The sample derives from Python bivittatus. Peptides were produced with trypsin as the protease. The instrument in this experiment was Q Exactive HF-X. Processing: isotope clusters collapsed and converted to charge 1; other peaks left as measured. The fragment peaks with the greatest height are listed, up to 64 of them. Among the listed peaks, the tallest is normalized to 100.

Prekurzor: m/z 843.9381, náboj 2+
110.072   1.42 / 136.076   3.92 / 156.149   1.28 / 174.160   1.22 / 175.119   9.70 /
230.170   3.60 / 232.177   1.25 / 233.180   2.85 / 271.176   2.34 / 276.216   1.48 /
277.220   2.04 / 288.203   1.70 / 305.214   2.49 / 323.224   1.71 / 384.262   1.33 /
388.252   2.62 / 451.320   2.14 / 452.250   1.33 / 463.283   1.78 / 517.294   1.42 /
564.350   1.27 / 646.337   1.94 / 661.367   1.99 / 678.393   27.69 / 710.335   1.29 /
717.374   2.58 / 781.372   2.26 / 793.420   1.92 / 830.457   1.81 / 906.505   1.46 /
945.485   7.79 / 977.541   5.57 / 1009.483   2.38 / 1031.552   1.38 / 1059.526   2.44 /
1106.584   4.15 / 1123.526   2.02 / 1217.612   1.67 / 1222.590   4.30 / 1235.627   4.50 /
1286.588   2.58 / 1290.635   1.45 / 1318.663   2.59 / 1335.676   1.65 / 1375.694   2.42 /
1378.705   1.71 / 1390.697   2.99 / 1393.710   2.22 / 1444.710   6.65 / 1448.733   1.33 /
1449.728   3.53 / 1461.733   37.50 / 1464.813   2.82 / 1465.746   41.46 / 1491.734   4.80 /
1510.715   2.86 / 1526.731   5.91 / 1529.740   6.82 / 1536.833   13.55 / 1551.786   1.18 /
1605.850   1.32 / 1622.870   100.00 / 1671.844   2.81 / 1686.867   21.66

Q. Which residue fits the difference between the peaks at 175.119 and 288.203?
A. With a residue mass of 113.084, leucine or isoleucine (L/I) matches the gap of 113.084.

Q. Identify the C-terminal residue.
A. R (arginine).

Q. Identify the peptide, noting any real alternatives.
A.
1) [TMTpro]-M[Oxidation]EEALDNYIIR | secure, 99%

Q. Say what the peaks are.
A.
- 678.393: y5
- 1686.867: prec
- 175.119: y1
- 945.485: b6-CH4SO
- 977.541: y8
- 1235.627: y10
- 1222.590: b8-CH4SO
- 1106.584: y9
- 136.076: Imm-Y
- 717.374: b4-CH4SO
- 1286.588: b8
- 305.214: tag ion
- 1059.526: b7-CH4SO
- 1009.483: b6
- 271.176: y2-NH3
- 781.372: b4
- 1123.526: b7
- 661.367: y5-NH3
- 646.337: b3-CH4SO
- 793.420: y6
- 830.457: b5-CH4SO
- 288.203: y2
- 1217.612: y10-H2O
- 1335.676: b9-CH4SO
- 906.505: y7
- 517.294: b2-CH4SO
- 384.262: y3-NH3
- 452.250: b1
- 710.335: b3
- 564.350: y4

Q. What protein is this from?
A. propionyl-CoA carboxylase (LOC103054318, A0A9F2PML3), residues 15 to 25.